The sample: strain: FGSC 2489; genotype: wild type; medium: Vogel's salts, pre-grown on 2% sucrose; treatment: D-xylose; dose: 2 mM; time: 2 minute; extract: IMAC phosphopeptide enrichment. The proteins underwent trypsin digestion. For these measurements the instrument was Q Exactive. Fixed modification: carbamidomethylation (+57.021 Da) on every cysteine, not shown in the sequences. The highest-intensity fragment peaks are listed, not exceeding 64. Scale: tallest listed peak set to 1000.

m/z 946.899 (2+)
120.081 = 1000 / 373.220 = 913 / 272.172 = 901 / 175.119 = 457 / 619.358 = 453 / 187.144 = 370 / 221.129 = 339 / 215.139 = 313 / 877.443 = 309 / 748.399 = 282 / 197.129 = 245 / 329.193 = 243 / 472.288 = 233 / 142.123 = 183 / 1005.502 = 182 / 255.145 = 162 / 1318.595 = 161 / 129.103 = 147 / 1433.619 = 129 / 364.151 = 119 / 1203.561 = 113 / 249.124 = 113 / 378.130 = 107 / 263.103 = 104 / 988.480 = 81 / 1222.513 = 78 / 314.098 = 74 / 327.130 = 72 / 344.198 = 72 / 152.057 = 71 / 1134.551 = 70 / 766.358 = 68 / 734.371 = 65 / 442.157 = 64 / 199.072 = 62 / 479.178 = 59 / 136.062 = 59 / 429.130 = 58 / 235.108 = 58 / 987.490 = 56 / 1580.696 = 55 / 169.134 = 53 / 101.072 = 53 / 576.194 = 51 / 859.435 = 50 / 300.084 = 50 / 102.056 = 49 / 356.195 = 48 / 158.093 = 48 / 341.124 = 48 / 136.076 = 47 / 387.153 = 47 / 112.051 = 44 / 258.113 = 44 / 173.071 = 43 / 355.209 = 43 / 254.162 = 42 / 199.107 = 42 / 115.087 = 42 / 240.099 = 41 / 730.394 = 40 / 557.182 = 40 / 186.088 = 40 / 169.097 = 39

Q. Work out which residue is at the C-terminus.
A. Arginine (R)

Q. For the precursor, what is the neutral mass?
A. The calculation (m/z − 1.00728) × 2 returns 1891.783 Da.

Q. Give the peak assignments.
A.
ion	m/z
y1 +R	175.119
y2 +P	272.172
y3 +T	373.220
y4 +V	472.288
y5 +F	619.358
y6 +E	748.399
y7 +E	877.443
y8 +Q	1005.502
y9 +E	1134.551
b2 +IT	215.139
y1-NH3	158.093
y2-H2O	254.162
y2-NH3	255.145
y3-H2O	355.209
y3-NH3	356.195
y6-H2O	730.394
y7-H2O	859.435
y8-H2O	987.490
y8-NH3	988.480
y10-H3PO4	1203.561
y11-H3PO4	1318.595
y12-H3PO4	1433.619
y13-H3PO4	1580.696
b2-H2O	197.129
b3-H2O	344.198
a2	187.144
internal TP	199.107
internal TF-CO	221.129
internal FD-CO	235.108
internal TF	249.124
internal FD	263.103
internal TFD	364.151
internal FDD	378.130
internal EQE	387.153
internal TFDD	479.178
immonium Q	101.072
immonium E	102.056
immonium F	120.081

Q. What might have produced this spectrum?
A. ITFDDS(+79.97)EQEEFVTPR, 99%

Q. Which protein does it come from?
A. U3 snoRNA associated (NCU07551, Q7S2Z8), residues 122 to 136.

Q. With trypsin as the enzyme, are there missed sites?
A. There are none.